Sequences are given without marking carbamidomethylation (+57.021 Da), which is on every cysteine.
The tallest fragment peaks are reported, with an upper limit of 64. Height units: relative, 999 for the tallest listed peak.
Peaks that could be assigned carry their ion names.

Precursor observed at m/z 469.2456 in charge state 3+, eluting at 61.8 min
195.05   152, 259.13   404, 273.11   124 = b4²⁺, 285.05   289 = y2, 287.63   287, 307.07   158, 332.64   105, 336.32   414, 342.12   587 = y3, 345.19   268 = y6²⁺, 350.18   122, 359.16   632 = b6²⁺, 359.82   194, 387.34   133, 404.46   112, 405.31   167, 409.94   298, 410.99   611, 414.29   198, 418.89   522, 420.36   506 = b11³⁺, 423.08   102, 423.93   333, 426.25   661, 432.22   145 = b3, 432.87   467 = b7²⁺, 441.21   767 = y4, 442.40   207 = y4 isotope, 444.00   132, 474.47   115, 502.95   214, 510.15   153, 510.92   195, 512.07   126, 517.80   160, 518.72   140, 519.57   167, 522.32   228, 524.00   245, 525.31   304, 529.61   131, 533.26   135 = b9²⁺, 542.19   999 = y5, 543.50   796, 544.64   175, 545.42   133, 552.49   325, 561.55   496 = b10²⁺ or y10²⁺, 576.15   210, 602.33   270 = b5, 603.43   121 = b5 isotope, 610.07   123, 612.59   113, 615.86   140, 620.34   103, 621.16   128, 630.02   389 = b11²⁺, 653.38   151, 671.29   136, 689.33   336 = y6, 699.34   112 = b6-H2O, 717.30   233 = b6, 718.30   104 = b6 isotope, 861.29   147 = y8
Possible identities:
1. RKFLGDFTVGHE - 99%
Modified residues: none; Error: -0.0 ppm; Share of listed intensity explained: 43%; Backbone bonds with an ion: 9 of 11; Protein match: Non-selective voltage-gated ion channel (por1, Q9P544); Location: 132-143; Measured neutral mass: 1404.715 Da; Order not shown by the fragments: R1-F3

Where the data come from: This one is from Schizosaccharomyces pombe OY26. Recorded for this sample: strain: oy26; material: whole cell lysate; extract: in-gel digest with GluC. Proteins were digested with Glu-C. Spectra from LTQ Orbitrap Elite, fragmentation method CID. Fragment m/z values are accurate only to about 0.5.